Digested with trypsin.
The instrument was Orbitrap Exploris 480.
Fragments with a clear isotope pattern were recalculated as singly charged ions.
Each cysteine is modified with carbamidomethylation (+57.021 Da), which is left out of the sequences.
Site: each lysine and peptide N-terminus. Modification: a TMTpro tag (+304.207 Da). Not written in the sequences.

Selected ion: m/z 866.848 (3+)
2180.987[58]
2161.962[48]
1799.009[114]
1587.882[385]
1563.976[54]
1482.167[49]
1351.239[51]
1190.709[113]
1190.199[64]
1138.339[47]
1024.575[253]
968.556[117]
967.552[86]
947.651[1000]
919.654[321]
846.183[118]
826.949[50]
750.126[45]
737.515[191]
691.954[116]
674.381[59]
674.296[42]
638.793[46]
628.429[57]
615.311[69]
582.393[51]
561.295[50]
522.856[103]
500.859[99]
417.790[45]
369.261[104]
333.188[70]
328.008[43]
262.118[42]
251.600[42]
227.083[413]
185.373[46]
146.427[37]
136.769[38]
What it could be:
- KPLPPIQQGPMVLVETSR: low
Assigned peaks:
2180.987[58] (?)
2161.962[48] (?)
1799.009[114] (?)
1587.882[385] (?)
1563.976[54] (?)
1482.167[49] (?)
1351.239[51] (?)
1190.709[113] (?)
1190.199[64] (?)
1138.339[47] (?)
1024.575[253] (?)
968.556[117] (?)
967.552[86] (?)
947.651[1000] (b3)
919.654[321] (a3)
846.183[118] (?)
826.949[50] (?)
750.126[45] (?)
737.515[191] (b1)
691.954[116] (b7^2+)
674.381[59] (?)
674.296[42] (?)
638.793[46] (?)
628.429[57] (?)
615.311[69] (?)
582.393[51] (?)
561.295[50] (?)
522.856[103] (b4^2+)
500.859[99] (?)
417.790[45] (b2^2+)
369.261[104] (b1^2+)
333.188[70] (?)
328.008[43] (?)
262.118[42] (?)
251.600[42] (?)
227.083[413] (?)
185.373[46] (?)
146.427[37] (?)
136.769[38] (?)